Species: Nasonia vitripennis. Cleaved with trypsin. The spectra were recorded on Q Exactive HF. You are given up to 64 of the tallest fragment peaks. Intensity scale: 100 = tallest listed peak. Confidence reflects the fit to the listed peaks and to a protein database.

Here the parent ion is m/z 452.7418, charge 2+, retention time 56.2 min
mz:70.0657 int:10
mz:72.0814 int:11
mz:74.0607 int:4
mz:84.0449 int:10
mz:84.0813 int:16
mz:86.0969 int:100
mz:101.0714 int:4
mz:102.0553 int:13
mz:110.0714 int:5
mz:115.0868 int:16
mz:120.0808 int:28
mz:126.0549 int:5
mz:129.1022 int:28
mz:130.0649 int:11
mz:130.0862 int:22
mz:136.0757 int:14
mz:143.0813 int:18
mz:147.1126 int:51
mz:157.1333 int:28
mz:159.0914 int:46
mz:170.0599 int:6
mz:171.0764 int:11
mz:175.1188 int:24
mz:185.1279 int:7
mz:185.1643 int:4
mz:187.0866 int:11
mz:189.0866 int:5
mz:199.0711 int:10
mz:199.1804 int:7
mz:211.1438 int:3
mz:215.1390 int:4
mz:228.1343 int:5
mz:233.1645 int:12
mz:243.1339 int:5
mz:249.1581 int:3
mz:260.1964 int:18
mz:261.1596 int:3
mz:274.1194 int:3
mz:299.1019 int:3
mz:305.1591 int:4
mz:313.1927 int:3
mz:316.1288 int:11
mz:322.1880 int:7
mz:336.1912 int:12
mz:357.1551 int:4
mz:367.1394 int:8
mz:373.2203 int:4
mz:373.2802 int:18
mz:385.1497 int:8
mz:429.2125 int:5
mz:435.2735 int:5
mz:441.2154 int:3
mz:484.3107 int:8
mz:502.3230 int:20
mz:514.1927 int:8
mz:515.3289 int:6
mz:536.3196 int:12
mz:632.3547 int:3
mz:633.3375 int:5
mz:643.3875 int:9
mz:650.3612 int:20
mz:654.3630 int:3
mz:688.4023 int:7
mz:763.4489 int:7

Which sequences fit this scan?
ESWELIK
Certainty: near certain
Next best: none close

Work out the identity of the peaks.
86.0969	L/I immonium
147.1126	y1
159.0914	W immonium
129.1022	y1-18
130.0862	y1-17
502.3230	y4
373.2802	y3
260.1964	y2
84.0813	K-17 immonium
102.0553	a1
336.1912	y5-17^2
316.1288	int WE
84.0449	E-18 immonium
199.0711	b2-18
484.3107	y4-18
514.1927	b4-18
385.1497	b3-18
688.4023	y5
243.1339	int EL
429.2125	int WEL
189.0866	a2
215.1390	int EL-28
274.1194	int SW
Probable co-eluting peptide: AALNTLFR/2 at m/z 453.26, with b2 143.0813, y1 175.1188, y2 322.1880, y3 435.2735, y4 536.3196, y5 650.3612, y6 763.4489